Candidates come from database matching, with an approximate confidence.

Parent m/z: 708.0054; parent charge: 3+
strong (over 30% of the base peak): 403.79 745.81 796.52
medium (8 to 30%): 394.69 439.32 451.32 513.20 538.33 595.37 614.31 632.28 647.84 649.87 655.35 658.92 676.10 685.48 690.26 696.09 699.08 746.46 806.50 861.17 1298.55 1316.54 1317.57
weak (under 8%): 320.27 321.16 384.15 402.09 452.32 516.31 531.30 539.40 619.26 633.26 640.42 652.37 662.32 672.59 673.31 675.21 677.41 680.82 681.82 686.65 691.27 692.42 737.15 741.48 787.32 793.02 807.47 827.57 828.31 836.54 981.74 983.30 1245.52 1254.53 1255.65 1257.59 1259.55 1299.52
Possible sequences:
1. (+42.01)-SGGGTETPVGC(+57.02)EAAPGGGSK(+304.21): 99%
Error: -1.2 ppm
Matched intensity: 68%
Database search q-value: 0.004
Protein match: Biogenesis of lysosome-related organelles complex 1 subunit 5 (BLOC1S5, Q8TDH9)
Location: 2-21
Taxon: Homo sapiens
Order not fixed by the main ion series: S1-T5, P8-V9, C11-A13, P15-G16
Fragment assignments: 403.79 y6++; 796.52 y14++; 745.81 y13++; 806.50 y6; 649.87 b14-H2O++; 632.28 b7; 451.32 y1; 1316.54 b14; 861.17 y15++; 1298.55 b14-H2O; 614.31 b13-H2O++ or b7-H2O; 647.84 y11++; 513.20 b6-H2O; 658.92 b14++; 538.33 y2; 439.32 y7++; 595.37 y3; 1317.57 b14 iso1; 807.47 y6 iso1; 531.30 b6; 652.37 y4; 1299.52 b14-H2O iso1; 836.54 b19++; 384.15 b5-H2O; 793.02 b18++; 619.26 y10++; 452.32 y1 iso1; 1245.52 b13; 828.31 b9; 402.09 b5; 633.26 b7 iso1

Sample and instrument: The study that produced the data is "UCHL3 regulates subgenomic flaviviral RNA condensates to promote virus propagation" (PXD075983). Sample species: Homo sapiens. Biotin-labelled proteins captured on streptavidin magnetic beads, eluted by boiling, digested, TMT labelled, peptides fractionated; LC-MS/MS on Q Exactive Orbitrap. Recorded for this sample: strain: HEK293; material: streptavidin pulldown of cell lysate; extract: biotinylated proteins (BASU proximity labelling, streptavidin enrichment); mixed conditions: ZIKV sfRNA-BoxB or control RNA motif, Zika virus or mock infection. Digestion: trypsin. Instrument = Q Exactive HF; fragmentation = CID. Expect fragment mass errors of up to 0.5 m/z.